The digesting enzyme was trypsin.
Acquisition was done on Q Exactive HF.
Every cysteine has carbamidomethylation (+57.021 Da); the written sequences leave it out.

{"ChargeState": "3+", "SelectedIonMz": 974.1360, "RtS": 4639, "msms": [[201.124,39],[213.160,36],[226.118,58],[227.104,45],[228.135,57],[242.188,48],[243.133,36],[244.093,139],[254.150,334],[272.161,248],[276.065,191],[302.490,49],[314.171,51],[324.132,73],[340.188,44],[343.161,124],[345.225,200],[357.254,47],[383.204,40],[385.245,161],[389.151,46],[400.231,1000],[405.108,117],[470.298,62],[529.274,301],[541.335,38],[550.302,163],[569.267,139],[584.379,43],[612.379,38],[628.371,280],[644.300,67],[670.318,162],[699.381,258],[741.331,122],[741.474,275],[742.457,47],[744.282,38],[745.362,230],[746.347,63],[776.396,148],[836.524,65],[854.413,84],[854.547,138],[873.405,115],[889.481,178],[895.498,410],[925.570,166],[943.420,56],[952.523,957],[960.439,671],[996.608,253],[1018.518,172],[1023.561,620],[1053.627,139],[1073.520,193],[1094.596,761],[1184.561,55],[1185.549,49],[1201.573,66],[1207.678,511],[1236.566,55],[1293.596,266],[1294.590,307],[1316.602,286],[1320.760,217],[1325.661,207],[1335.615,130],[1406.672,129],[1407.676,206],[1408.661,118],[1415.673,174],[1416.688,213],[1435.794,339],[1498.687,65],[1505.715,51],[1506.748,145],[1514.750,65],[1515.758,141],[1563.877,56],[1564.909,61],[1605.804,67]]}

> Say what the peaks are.
* 400.231 = y(3) +PQR
* 529.274 = y(4) +E
* 644.300 = y(5) +D
* 745.362 = y(6) +T
* 873.405 = y(7) +Q
* 960.439 = y(8) +S
* 1073.520 = y(9) +L
* 1201.573 = y(10) +Q
* 1316.602 = y(11) +D
* 1415.673 = y(12) +V
* 1514.750 = y(13) +V
* 550.302 = b(5)
* 776.396 = b(7) +PE
* 889.481 = b(8) +L
* 1018.518 = b(9) +E
* 1293.596 = b(11) +CD
* 1406.672 = b(12) +I
* 1505.715 = b(13) +V
* 383.204 = y(3)-NH3
* 943.420 = y(8)-NH3
* 1184.561 = y(10)-NH3
* 314.171 = int(VVD)
* 324.132 = int(HAD)
* 340.188 = int(PEL)
* 343.161 = int(VDQ)
* 389.151 = int(CDI)
* 405.108 = int(ECD)
* 744.282 = int(PELECD)
* 1294.590 = b(11) M+1
* 1407.676 = b(12) M+1
* 1416.688 = y(12) M+1

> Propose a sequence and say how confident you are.
ILHADPELECDIVVDQLSQTDEPQR (near certain, 99%)
Further peaks fit a co-eluting peptide: LNPDHSVSVGDDVYVGTDVVLATGSYSR, charge 3, m/z 974.81; its peaks: b(2) 228.135, y(5) 569.267, y(6) 670.318, b(13) 1335.615, b(14) 1498.687